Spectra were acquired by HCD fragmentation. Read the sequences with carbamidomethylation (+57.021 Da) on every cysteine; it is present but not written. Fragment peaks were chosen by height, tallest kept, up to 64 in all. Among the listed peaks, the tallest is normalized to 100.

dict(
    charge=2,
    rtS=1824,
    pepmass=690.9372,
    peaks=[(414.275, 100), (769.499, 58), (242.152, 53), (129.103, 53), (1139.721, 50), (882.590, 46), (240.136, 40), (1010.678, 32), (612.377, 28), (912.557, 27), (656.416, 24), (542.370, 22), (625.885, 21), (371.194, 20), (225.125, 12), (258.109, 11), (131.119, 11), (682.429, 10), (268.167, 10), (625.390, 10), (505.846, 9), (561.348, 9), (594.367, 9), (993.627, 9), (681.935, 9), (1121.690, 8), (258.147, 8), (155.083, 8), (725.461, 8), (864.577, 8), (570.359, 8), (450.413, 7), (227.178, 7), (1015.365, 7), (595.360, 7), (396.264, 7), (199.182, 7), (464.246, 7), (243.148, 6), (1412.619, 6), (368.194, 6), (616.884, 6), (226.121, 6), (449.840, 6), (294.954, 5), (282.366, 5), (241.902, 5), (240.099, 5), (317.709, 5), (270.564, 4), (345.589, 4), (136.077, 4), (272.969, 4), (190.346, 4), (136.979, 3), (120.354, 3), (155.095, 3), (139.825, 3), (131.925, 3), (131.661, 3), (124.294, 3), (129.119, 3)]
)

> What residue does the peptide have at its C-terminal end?
Lysine, i.e. K.

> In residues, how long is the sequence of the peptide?
Residues: 12.

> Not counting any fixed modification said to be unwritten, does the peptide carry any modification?
No modifications to list.

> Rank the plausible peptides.
QIEKLLNKPGLK [98%]

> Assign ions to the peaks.
y1-H2O at 129.10, internal PG at 155.08, internal LL-CO at 199.18, b2-NH3 at 225.13, internal LL at 227.18, internal EK-H2O at 240.14, b2 at 242.15, internal NK at 243.15, internal EK at 258.15, internal PGL at 268.17, b3 at 371.19, y4-H2O at 396.26, y4 at 414.28, y9^2 at 505.85, y5 at 542.37, b10^2 at 561.35, y10^2 at 570.36, b5-H2O at 594.37, b5 at 612.38, y6 at 656.42, parent-H2O^2 at 681.94, parent-NH3^2 at 682.43, b6 at 725.46, y7 at 769.50, y8 at 882.59, y9 at 1010.68, y10 at 1139.72